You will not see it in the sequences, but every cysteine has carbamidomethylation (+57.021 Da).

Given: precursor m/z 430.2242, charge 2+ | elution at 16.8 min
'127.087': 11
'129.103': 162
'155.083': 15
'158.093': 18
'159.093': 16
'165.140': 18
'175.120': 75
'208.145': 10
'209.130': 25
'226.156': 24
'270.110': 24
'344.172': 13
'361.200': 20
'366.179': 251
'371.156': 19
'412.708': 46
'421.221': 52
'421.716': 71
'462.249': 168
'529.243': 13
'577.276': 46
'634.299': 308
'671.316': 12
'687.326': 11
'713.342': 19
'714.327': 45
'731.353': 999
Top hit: KPGDTWR (99%)
Modified residues: none | Calculated monoisotopic mass: 858.4348 Da | Organism: Trichoplusia ni | Neutral mass: 858.434 Da
Assignments:
'127.087': 11 "int. PG-CO"
'129.103': 162 "?"
'155.083': 15 "int. PG"
'158.093': 18 "y1-NH3"
'159.093': 16 "Imm-W"
'165.140': 18 "?"
'175.120': 75 "y1"
'208.145': 10 "b2-H2O"
'209.130': 25 "b2-NH3"
'226.156': 24 "b2"
'270.110': 24 "int. PGD"
'344.172': 13 "y2-NH3"
'361.200': 20 "y2"
'366.179': 251 "y6++"
'371.156': 19 "int. PGDT"
'412.708': 46 "?"
'421.221': 52 "parent-H2O++"
'421.716': 71 "parent-NH3++"
'462.249': 168 "y3"
'529.243': 13 "?"
'577.276': 46 "y4"
'634.299': 308 "y5"
'671.316': 12 "?"
'687.326': 11 "?"
'713.342': 19 "y6-H2O"
'714.327': 45 "y6-NH3"
'731.353': 999 "y6"

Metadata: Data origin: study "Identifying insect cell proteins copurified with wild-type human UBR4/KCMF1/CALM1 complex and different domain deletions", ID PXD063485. Sample origin: Trichoplusia ni. Human UBR4/KCMF1/CALM1 E4 ubiquitin ligase complexes (wild type and deletions of the KCMF1 ZZ-DZB domain, the UBR4 BS2 domain or the UBR4 UBL domain) were purified from insect cells. LC-MS identified insect proteins that copurify with the complexes, looking for proteins lost on domain deletion. Digests with three proteases were used to map the native N-termini of the copurified proteins. Each run is a combined search result covering several complex variants. Sample details: strain: High Five cells; material: purified recombinant human UBR4/KCMF1/CALM1 complex with copurified insect proteins; extract: HisTrap affinity and size-exclusion purification. The sample was digested using trypsin. Spectra from Orbitrap Exploris 480, fragmentation method HCD.